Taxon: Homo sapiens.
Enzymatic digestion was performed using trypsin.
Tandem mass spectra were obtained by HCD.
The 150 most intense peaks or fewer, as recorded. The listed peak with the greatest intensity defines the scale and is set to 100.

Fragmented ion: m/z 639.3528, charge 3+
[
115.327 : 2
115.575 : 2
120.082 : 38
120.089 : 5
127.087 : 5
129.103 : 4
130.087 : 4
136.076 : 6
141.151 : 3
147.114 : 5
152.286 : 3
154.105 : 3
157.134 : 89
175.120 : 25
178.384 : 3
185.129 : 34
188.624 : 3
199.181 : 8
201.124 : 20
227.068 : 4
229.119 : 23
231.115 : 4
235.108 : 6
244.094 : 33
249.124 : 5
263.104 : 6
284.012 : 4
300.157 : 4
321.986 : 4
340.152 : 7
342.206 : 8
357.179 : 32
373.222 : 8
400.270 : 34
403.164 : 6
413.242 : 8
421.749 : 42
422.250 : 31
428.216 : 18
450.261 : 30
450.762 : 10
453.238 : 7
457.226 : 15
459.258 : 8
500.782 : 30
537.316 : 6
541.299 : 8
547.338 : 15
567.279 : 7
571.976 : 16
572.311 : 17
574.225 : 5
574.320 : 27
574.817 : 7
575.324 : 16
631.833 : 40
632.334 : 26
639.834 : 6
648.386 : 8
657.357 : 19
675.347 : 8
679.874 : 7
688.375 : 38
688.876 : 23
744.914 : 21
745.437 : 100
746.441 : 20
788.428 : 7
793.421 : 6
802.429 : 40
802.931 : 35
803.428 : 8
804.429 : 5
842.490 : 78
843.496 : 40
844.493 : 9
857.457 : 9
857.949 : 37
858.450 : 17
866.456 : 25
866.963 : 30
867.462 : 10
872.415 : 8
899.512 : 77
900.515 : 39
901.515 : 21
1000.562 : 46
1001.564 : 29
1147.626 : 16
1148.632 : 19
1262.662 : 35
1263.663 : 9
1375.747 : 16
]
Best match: ALQDLLDFTGPPTFPKR - near certain, 99%
PTMs: none | Formula: C89H138N22O25 | Theoretical neutral mass: 1915.0203 Da | Error: +8.5 ppm | Bonds covered: 14 of 16
Assignments: 120.082 (imm F), 157.134 (a2), 175.120 (y1), 185.129 (b2), 201.124 (int DL-CO), 229.119 (int DL), 231.115 (int FT-H2O), 235.108 (int DF-CO), 244.094 (int QD), 249.124 (int FT), 263.104 (int DF), 342.206 (int DLL), 357.179 (int LQD), 373.222 (y6++), 400.270 (y3), 421.749 (y7++), 422.250 (y7++ isotope), 428.216 (b4), 450.261 (y8++), 450.762 (y8++ isotope), 500.782 (y9++), 541.299 (b5), 547.338 (y4), 574.320 (y10++), 574.817 (y10++ isotope), 631.833 (y11++), 632.334 (y11++ isotope), 648.386 (y5), 688.375 (y12++), 688.876 (y12++ isotope), 744.914 (y13++), 745.437 (y6), 746.441 (y6 isotope), 793.421 (y14-H2O++), 802.429 (y14++), 802.931 (y14++ isotope), 803.428 (y14++ 2nd isotope), 842.490 (y7), 843.496 (y7 isotope), 844.493 (y7 2nd isotope), 857.457 (y15-H2O++), 857.949 (y15-NH3++), 858.450 (y15-NH3++ isotope), 866.456 (y15++), 866.963 (y15++ isotope), 867.462 (y15++ 2nd isotope), 899.512 (y8), 900.515 (y8 isotope), 901.515 (y8 2nd isotope), 1000.562 (y9), 1001.564 (y9 isotope), 1147.626 (y10), 1148.632 (y10 isotope), 1262.662 (y11), 1263.663 (y11 isotope), 1375.747 (y12)